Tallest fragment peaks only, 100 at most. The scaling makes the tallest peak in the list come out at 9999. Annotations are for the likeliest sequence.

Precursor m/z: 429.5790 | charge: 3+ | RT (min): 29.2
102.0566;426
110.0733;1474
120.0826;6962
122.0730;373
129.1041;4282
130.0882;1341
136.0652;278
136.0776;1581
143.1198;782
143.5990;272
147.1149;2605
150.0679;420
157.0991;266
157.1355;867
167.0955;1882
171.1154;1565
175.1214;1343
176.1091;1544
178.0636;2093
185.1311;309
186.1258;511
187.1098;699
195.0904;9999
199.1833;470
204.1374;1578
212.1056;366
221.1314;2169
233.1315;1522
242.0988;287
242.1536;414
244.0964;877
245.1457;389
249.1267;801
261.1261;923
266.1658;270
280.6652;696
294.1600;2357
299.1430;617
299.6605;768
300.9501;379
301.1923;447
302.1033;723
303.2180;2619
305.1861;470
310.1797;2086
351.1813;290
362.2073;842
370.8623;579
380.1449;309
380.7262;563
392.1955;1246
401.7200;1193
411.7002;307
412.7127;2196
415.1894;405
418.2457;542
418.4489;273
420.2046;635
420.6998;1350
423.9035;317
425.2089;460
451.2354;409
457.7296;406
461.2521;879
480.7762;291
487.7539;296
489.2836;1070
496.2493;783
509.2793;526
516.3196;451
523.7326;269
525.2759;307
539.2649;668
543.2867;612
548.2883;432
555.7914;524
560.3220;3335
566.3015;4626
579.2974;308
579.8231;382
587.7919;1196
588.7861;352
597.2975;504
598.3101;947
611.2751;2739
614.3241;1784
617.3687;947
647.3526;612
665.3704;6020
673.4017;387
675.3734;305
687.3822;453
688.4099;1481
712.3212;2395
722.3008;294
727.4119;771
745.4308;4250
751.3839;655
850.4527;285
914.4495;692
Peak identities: 175.1214: y(1) +R | 303.2180: y(2) +K | 418.2457: y(3) +D | 489.2836: y(4) +A | 245.1457: y(4)^2+ | 560.3220: y(5) +A | 280.6652: y(5)^2+ | 673.4017: y(6) +I | 487.7539: y(9)^2+ +DDA | 579.8231: y(11)^2+ +AL | 543.2867: b(5) | 614.3241: b(6) +A | 727.4119: b(7) +I | 143.5990: y(2)-NH3^2+ | 525.2759: b(5)-H2O | 597.2975: b(6)-NH3 | 423.9035: precursor-NH3^3+
Assignment: KALDDAIAADKR
Confidence: 0.90
Calculated monoisotopic mass: 1285.6990 Da
Precursor error: +12.5 ppm
Share of listed intensity explained: 13%
Precursor neutral mass: 1285.715 Da
Probably mixed in: FTDADYK, charge 2, m/z 430.20; its peaks: 147.1149: y(1) | 249.1267: b(2) | 310.1797: y(2) | 425.2089: y(3) | 496.2493: y(4) | 611.2751: y(5) | 712.3212: y(6)

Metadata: Recorded for this sample: material: bacterial cells; medium: meat simulation medium; time: exponential growth phase. Protein digestion was performed with trypsin. MS/MS on Q Exactive HF-X, fragmentation by HCD.